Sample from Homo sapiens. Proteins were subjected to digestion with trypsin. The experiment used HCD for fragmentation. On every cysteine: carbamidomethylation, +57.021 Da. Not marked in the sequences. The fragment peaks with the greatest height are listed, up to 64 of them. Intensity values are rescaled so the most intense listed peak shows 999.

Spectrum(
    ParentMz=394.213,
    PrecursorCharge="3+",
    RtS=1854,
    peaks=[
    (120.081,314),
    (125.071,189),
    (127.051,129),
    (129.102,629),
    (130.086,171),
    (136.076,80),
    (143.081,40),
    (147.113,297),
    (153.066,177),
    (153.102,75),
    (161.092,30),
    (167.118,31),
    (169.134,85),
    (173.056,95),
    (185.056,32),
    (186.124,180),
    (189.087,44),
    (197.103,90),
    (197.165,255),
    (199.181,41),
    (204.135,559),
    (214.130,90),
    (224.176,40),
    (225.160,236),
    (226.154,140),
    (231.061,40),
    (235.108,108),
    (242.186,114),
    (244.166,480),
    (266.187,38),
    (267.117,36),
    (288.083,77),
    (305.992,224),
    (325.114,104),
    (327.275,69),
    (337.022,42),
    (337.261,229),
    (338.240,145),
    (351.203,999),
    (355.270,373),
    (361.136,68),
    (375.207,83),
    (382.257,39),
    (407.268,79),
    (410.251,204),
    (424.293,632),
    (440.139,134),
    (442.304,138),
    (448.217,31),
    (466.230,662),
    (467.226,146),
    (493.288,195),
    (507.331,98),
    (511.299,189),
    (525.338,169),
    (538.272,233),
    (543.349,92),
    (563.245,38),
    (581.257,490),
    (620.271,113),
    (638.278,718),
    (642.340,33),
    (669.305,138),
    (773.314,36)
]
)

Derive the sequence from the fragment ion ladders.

The precursor ion at m/z 394.213 carries charge 3+, so its neutral mass is 1179.617 Da.

Start at 19.018 (water plus a proton) and follow the y series from the C-terminus:
y1 147.113: +128.095 = K
y2 204.135: +57.022 = G
y3 351.203: +147.068 = F
y4 466.230: +115.027 = D
y5 581.257: +115.027 = D
y6 638.278: +57.021 = G
Gap from the last y ion to MH+: 542.35 = a gap of unknown composition

b series, N-terminal residue first, counted from a proton (1.007):
b2 242.186: +241.179 = tentatively K + L/I, order unknown
b3 355.270: +113.084 = L/I
b4 442.304: +87.034 = S
b5 543.349: +101.045 = T

Combined: <241.179>LSTGDDFGK. These steps give only the mass of each gap. L = Leu or Ile.

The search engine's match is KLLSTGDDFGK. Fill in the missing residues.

241.179 = KL (calculated 241.179)
The whole peptide comes to 1179.614 Da, against 1179.617 measured.

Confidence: 0.99
Annotation: 120.08 -> immonium F; 129.10 -> y1-H2O; 130.09 -> y1-NH3; 147.11 -> y1; 161.09 -> internal ST-CO; 169.13 -> b3-H2O++; 173.06 -> internal GD; 186.12 -> y2-H2O; 189.09 -> internal ST; 204.14 -> y2; 224.18 -> b2-H2O; 225.16 -> b2-NH3; 231.06 -> internal DD; 242.19 -> b2; 288.08 -> internal GDD; 327.28 -> a3; 337.26 -> b3-H2O; 338.24 -> b3-NH3; 351.20 -> y3; 355.27 -> b3; 361.14 -> internal STGD; 424.29 -> b4-H2O; 442.30 -> b4; 448.22 -> y4-H2O; 466.23 -> y4; 525.34 -> b5-H2O; 543.35 -> b5; 563.25 -> y5-H2O; 581.26 -> y5; 620.27 -> y6-H2O; 638.28 -> y6